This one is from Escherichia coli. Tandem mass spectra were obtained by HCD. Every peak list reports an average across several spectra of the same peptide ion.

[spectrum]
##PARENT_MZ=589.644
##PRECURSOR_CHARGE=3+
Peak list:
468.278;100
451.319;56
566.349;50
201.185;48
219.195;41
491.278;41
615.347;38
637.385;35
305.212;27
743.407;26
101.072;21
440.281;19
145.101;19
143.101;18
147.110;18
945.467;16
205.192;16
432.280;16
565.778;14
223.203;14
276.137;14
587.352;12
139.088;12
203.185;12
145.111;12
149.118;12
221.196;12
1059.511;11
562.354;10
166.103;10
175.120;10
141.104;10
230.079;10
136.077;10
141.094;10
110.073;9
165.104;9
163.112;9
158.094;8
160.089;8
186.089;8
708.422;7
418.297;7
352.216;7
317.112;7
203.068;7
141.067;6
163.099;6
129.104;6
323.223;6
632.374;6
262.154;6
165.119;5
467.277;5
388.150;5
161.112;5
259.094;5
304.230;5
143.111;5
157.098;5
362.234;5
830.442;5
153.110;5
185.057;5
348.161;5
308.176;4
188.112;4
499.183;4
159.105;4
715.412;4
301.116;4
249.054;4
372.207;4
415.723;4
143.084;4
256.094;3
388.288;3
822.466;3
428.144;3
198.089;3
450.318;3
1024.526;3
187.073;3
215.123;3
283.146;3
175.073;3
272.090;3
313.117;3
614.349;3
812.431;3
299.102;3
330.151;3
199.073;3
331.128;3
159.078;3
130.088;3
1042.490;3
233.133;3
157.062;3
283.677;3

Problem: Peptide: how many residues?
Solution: Number of residues: 10.

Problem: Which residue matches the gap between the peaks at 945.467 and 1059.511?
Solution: Gap: 114.044 | Match: asparagine (N) | Residue mass: 114.043

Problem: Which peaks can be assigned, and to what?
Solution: 451.319 (y1 +K[iTRAQ8plex]), 566.349 (y2 +D), 283.677 (y2^2), 637.385 (y3 +A), 708.422 (y4 +A), 822.466 (y5 +N), 1024.526 (y7 +SD), 468.278 (b1 +[iTRAQ8plex]-Y), 615.347 (b2 +F), 743.407 (b3 +Q), 830.442 (b4 +S), 945.467 (b5 +D), 1059.511 (b6 +N), 812.431 (b4-18), 1042.490 (b6-17), 440.281 (a1), 587.352 (a2), 715.412 (a3), 299.102 (SDN-18 internal), 301.116 (DNA internal), 313.117 (QSD-18 internal), 317.112 (SDN internal), 331.128 (QSD internal), 388.150 (SDNA internal), 101.072 (Q immonium), 136.077 (Y immonium), 305.212 (intact tag)

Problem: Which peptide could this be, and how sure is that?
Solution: [iTRAQ8plex]-YFQSDNAADK[iTRAQ8plex]
Confidence in the match: 0.99

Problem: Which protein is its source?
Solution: Inosine-5'-monophosphate dehydrogenase (guaB, P0ADG7), residues 402 to 411.

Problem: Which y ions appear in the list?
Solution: y1, y2, y3, y4, y5 and y7.